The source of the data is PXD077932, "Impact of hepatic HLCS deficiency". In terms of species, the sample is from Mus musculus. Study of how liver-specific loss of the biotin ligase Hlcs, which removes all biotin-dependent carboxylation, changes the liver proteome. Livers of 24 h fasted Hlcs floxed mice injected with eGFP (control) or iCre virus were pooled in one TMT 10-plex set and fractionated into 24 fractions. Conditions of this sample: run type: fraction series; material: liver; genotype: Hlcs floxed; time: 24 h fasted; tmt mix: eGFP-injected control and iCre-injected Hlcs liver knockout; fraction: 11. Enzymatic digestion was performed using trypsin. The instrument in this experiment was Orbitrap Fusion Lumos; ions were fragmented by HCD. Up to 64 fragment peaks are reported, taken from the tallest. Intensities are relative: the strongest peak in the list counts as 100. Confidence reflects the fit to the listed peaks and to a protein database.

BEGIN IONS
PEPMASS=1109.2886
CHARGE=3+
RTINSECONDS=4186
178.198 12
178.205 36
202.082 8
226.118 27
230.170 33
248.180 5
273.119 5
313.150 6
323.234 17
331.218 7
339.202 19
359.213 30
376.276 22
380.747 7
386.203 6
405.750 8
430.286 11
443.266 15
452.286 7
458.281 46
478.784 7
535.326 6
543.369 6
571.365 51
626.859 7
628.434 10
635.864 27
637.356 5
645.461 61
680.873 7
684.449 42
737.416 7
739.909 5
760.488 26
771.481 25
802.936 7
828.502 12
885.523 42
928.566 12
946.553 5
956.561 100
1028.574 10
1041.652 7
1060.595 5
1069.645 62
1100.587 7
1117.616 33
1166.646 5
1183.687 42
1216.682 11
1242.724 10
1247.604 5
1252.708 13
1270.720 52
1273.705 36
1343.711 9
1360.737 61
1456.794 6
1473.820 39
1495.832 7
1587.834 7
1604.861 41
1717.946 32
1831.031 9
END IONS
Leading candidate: [+229.1629]-EVILSGGAINSPQLLMLSGVGNADDLRK[+229.1629]
Estimated probability: 99%
PTMs: a TMT 6/10/11-plex tag on the N-terminus and a TMT 6/10/11-plex tag on K28 | Mass error: -1.2 ppm | Bond coverage: 24 of 27 | Protein's organism: Mus musculus | Measured neutral mass: 3324.844 Da
Peak assignments: internal NS at 202.082; internal PQ at 226.118; whole tag at 230.170; internal SGGA at 273.119; internal SPQ at 313.150; y3^2+ at 323.234; a1 at 331.218; internal PQL at 339.202; b1 at 359.213; y1 at 376.276; y4^2+ at 380.747; internal AINS at 386.203; a2 at 430.286; internal PQLL at 452.286; b2 at 458.281; a3 at 543.369; b3 at 571.365; y3-NH3 at 628.434; y10^2+ at 637.356; y3 at 645.461; y11^2+ at 680.873; b4 at 684.449; y12^2+ at 737.416; y4 at 760.488; b5 at 771.481; y13^2+ at 802.936; b6 at 828.502; b7 at 885.523; a8 at 928.566; y6 at 946.553; b8 at 956.561; y17^2+ at 1028.574; a9 at 1041.652; y7 at 1060.595; b9 at 1069.645; y8-NH3 at 1100.587; y8 at 1117.616; b10 at 1183.687; y9 at 1216.682; a11 at 1242.724; b11-H2O at 1252.708; b11 at 1270.720; y10 at 1273.705; y11-NH3 at 1343.711; y11 at 1360.737; y12-NH3 at 1456.794; y12 at 1473.820; b13 at 1495.832; y13-NH3 at 1587.834; y13 at 1604.861; y14 at 1717.946; y15 at 1831.031